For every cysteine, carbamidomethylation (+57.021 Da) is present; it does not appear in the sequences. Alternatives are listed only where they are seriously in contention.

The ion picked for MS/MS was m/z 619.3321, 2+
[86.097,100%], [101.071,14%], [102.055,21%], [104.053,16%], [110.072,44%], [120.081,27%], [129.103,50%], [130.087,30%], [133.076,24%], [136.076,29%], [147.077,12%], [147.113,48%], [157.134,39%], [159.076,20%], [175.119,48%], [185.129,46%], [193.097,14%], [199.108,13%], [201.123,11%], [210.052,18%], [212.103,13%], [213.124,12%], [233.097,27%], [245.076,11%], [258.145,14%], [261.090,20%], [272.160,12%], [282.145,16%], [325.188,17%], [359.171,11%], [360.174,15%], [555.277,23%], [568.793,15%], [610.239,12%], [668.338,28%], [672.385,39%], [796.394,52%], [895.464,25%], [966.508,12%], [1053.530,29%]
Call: LASAVQSSYGVR 0.99
PTMs: none | Molecular formula: C53H88N16O18 | Calculated monoisotopic mass: 1236.6463 Da | Protein's organism: Caenorhabditis elegans | Residues whose order the peaks leave open: L1-A2, S7-V11
Fragment annotation:
[86.097,100%] imm L/I, [101.071,14%] imm Q, [102.055,21%] unassigned, [104.053,16%] unassigned, [110.072,44%] unassigned, [120.081,27%] unassigned, [129.103,50%] unassigned, [130.087,30%] unassigned, [133.076,24%] unassigned, [136.076,29%] imm Y, [147.077,12%] unassigned, [147.113,48%] unassigned, [157.134,39%] a2, [159.076,20%] int. AS, [175.119,48%] y1, [185.129,46%] b2, [193.097,14%] unassigned, [199.108,13%] unassigned, [201.123,11%] unassigned, [210.052,18%] unassigned, [212.103,13%] unassigned, [213.124,12%] unassigned, [233.097,27%] unassigned, [245.076,11%] unassigned, [258.145,14%] int. SAV, [261.090,20%] unassigned, [272.160,12%] b3, [282.145,16%] unassigned, [325.188,17%] b4-H2O, [359.171,11%] unassigned, [360.174,15%] unassigned, [555.277,23%] unassigned, [568.793,15%] unassigned, [610.239,12%] unassigned, [668.338,28%] y6, [672.385,39%] unassigned, [796.394,52%] y7, [895.464,25%] y8, [966.508,12%] y9, [1053.530,29%] y10

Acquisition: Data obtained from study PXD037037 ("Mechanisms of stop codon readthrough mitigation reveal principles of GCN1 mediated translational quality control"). The study's record names Caenorhabditis elegans and Homo sapiens. Digestion enzyme: trypsin. MS2 spectra: HCD, acquired on Q Exactive HF.